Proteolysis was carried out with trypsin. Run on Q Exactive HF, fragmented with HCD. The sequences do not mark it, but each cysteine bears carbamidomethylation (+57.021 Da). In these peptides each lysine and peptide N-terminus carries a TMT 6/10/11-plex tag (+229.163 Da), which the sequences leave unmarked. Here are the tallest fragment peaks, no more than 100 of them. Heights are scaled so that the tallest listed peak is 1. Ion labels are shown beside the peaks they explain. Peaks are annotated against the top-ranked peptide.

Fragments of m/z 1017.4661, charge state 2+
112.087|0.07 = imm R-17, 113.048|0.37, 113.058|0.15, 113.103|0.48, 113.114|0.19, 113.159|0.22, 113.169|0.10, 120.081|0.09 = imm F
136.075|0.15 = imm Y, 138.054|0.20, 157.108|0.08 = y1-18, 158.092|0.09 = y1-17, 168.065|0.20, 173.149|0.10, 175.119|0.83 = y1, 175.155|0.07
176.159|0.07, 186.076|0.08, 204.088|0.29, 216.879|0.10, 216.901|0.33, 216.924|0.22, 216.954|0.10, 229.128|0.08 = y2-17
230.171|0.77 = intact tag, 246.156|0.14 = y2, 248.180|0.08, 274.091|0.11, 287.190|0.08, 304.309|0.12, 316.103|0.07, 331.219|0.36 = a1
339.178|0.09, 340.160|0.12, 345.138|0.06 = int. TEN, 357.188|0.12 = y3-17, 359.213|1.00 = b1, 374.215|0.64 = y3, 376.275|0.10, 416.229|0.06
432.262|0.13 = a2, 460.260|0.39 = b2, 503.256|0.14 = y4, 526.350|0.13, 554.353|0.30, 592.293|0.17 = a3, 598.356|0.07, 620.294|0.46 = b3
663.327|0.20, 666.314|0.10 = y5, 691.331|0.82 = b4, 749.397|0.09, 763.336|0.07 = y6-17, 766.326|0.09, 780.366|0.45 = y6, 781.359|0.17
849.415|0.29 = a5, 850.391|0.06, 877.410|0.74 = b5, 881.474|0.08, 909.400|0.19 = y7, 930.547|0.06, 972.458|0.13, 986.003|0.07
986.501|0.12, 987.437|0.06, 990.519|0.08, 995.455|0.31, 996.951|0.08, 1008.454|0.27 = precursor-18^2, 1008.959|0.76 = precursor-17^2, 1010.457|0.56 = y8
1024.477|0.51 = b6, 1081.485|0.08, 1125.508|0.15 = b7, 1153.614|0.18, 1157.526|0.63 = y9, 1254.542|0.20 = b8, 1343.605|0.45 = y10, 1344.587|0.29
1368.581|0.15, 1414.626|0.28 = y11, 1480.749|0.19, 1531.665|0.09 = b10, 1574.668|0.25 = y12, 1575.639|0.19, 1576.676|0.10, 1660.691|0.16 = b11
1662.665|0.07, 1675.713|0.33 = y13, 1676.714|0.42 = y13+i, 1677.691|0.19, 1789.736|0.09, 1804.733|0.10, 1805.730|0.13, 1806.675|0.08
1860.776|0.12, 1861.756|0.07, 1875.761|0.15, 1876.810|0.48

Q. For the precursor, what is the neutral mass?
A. 2032.918 Da = 2 × (m/z − 1.00728).

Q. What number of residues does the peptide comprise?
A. The peptide is 14 residues long.

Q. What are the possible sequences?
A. ETCAWFTENYEQAR (confidence 0.99)

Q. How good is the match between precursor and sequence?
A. A theoretical m/z of 1017.4649 puts the error at +1.2 ppm.

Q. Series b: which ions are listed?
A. b1, b2, b3, b4, b5, b6, b7, b8, b10 and b11.

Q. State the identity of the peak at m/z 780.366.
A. The peak at m/z 780.366 is assigned to y6, which represents the last 6 residues (NYEQAR), charge 1+.

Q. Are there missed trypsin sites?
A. Missed cleavages: none.